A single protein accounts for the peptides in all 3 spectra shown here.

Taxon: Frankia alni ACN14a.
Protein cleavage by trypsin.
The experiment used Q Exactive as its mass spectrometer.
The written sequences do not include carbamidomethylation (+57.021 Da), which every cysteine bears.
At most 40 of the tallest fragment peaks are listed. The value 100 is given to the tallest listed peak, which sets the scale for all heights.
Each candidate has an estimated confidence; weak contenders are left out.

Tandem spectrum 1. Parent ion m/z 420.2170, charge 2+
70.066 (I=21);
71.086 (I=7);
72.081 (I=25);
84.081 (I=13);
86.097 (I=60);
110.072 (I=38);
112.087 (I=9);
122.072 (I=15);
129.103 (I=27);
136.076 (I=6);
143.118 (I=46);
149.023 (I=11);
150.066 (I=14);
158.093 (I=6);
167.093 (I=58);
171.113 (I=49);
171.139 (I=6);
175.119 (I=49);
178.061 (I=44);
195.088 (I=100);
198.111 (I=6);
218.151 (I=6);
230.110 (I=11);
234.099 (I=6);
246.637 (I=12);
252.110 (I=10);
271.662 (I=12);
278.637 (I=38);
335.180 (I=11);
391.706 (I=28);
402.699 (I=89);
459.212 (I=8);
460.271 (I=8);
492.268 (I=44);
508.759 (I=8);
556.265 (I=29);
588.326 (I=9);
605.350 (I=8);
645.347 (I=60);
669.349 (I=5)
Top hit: GHGQWVR
Confidence: very high, 99%
Not ruled out: none found
Ion assignments:
- 72.08: V immonium
- 110.07: H immonium
- 112.09: R-NH3 immonium
- 158.09: y1-NH3
- 167.09: a2
- 175.12: y1
- 195.09: b2
- 234.10: b3-H2O
- 252.11: b3
- 391.71: y6(2+)
- 460.27: y3
- 588.33: y4
- 645.35: y5

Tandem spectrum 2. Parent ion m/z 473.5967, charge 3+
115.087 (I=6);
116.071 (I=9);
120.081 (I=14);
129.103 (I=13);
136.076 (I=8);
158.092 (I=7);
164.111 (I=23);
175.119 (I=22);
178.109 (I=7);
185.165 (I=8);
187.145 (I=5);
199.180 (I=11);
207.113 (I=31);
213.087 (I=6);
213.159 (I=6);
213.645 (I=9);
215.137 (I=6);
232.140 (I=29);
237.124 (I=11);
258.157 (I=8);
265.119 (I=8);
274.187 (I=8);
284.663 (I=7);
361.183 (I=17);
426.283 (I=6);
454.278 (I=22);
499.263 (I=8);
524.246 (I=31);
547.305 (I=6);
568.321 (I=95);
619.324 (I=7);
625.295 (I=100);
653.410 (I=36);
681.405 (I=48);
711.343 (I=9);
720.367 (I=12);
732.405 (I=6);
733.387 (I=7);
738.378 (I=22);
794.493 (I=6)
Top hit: RTPVNLLTYEGR
Confidence: very high, 99%
Not ruled out: none found
Ion assignments:
- 136.08: Y immonium
- 158.09: y1-NH3
- 175.12: y1
- 178.11: b3(2+)
- 187.15: int LT-CO
- 215.14: int LT
- 232.14: y2
- 237.12: int TY-CO
- 258.16: b2
- 265.12: int TY
- 284.66: b5(2+)
- 361.18: y3
- 426.28: a4
- 454.28: b4
- 524.25: y4
- 568.32: b5
- 625.30: y5
- 653.41: a6
- 681.41: b6
- 720.37: y6-H2O
- 738.38: y6
- 794.49: b7

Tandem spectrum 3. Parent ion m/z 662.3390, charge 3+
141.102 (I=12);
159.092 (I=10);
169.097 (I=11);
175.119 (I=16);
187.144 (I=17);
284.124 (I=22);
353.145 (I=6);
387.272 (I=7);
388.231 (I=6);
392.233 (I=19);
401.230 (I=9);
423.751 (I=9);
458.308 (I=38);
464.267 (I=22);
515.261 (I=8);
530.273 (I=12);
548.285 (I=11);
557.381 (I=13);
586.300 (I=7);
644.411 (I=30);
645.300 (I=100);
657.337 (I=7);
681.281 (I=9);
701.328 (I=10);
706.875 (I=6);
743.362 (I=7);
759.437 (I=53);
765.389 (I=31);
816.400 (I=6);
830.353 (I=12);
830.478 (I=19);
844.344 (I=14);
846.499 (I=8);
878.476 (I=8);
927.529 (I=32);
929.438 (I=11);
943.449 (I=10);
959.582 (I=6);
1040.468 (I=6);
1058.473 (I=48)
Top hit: TLYHADELDPADSVAVLR
Confidence: very high, 99%
Not ruled out: none found
Ion assignments:
- 141.10: int PA-CO
- 169.10: int PA
- 175.12: y1
- 187.14: a2
- 284.12: int DPA
- 387.27: y3
- 458.31: y4
- 464.27: y9(2+)
- 515.26: b4
- 557.38: y5
- 586.30: b5
- 644.41: y6
- 701.33: b6
- 759.44: y7
- 830.48: y8
- 927.53: y9
- 943.45: b8
- 1040.47: b9-H2O
- 1058.47: b9

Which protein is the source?
Deazaflavin-dependent nitroreductase (FRAAL5133, Q0RFH0).

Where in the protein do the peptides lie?
RTPVNLLTYEGR (60-71), GHGQWVR (79-85), TLYHADELDPADSVAVLR (103-120).

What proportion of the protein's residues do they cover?
23%, that is 37 of 161 residues.